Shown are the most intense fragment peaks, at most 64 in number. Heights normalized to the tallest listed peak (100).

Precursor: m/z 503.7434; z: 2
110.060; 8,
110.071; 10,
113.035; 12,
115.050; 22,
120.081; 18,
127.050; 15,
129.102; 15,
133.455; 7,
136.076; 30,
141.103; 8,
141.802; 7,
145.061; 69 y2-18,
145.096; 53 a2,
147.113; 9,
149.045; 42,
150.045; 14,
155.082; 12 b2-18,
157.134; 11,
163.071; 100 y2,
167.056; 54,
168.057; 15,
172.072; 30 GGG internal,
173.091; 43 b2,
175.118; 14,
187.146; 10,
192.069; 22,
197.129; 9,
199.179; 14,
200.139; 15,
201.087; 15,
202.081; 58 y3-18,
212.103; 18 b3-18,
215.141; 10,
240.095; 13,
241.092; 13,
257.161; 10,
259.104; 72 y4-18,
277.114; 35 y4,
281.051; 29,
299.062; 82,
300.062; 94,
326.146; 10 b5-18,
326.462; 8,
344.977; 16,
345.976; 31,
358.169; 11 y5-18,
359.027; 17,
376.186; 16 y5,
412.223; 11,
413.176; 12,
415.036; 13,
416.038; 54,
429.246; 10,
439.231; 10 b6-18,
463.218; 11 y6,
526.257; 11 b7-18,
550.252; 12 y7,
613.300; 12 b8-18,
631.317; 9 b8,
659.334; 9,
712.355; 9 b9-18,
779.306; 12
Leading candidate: ATGGGLSSVGGGS - secure
Modified residues: none | Intensity explained: 42% | Observed mass: 1005.472 Da | Order not shown by the fragments: A1-T2, G3-L6, G12-S13

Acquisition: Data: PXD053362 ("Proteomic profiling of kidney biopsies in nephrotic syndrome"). Sample origin: Homo sapiens. Kidney biopsies from children and adults with idiopathic nephrotic syndrome, classified as minimal change disease or focal segmental glomerulosclerosis across three age groups, were laser-microdissected into glomeruli and tubulointerstitium and analysed by label-free proteomics. The aim was to find proteomic patterns related to histological pattern and age. Experimental condition: material: laser-microdissected kidney biopsy tissue (FFPE); clinical group: idiopathic nephrotic syndrome. The digest was prepared with trypsin. Run on Orbitrap Exploris 480, fragmented with HCD.